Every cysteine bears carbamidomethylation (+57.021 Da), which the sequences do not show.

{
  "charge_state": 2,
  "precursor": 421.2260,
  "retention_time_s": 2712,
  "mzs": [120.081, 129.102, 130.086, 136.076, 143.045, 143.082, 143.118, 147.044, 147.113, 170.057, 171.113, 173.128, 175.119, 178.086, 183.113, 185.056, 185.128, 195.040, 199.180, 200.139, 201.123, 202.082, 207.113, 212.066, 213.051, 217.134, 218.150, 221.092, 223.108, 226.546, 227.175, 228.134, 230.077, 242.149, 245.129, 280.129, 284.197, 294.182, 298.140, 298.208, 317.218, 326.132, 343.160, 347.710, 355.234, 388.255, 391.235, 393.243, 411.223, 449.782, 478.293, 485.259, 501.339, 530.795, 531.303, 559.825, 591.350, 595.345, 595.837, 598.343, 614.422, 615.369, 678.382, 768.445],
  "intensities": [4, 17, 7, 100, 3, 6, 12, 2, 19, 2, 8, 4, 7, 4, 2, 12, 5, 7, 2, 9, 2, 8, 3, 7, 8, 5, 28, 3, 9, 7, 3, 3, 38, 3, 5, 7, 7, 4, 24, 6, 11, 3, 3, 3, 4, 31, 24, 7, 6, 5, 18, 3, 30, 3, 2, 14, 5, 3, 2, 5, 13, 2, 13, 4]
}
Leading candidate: YSSLPFK, likely, 80%
Observed mass: 840.437 Da
Assignments: [(147.113, "y1"), (294.182, "y2"), (391.235, "y3"), (591.350, "y5"), (678.382, "y6"), (129.102, "y1-H2O"), (130.086, "y1-NH3"), (223.108, "a2"), (120.081, "imm(F)"), (136.076, "imm(Y)")]

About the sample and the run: Sampled organism(s): Fervidobacterium pennivorans DSM 9078. Sample details: strain: DSM 9078; genome: CP003260. Digested with trypsin. The mass spectrometer used for acquisition was Orbitrap Exploris 480.